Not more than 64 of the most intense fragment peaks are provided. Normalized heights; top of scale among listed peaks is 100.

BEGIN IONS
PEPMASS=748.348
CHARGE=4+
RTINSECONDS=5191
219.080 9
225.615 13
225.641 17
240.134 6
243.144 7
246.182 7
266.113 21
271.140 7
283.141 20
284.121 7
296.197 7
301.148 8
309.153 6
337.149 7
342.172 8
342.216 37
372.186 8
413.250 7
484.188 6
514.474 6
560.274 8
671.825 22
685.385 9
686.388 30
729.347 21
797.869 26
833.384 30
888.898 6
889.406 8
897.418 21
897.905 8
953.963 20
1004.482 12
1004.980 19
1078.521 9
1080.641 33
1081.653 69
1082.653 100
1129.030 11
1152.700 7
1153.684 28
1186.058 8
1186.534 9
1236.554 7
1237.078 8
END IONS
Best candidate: EK(carb)AM(ox)TDTFTLQAHDQFSPFSSSSGRR
Est. probability: 0.35
Also possible: (carb)-EKAM(ox)TDTFTLQAHDQFSPFSSSSGRR (0.05)
Same sequence; the site is what is uncertain.
Neutral mass: 2989.363 Da
Annotation, taking the likeliest candidate: b2-H2O at 283.141, b2-NH3 at 284.121, b2 at 301.148, b3 at 372.186, y12 2+ at 671.825, y13 2+ at 729.347, y14 2+ at 797.869, y15 2+ at 833.384, b15 2+ at 888.898, b15 2+ isotope at 889.406, y16 2+ at 897.418, y17 2+ at 953.963, y18 2+ at 1004.482, y18 2+ isotope at 1004.980, y21 2+ at 1186.058

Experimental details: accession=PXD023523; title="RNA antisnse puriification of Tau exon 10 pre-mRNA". Sample from Homo sapiens. The sample: strain: SH-SY5Y; material: cells; genotype: stably expressing Tau minigene; treatment: Tau minigene pre-mRNA probe pull-down; extract: RNA antisense purification after UV crosslinking. enzyme=trypsin. Instrument: Q Exactive HF; fragmentation: HCD.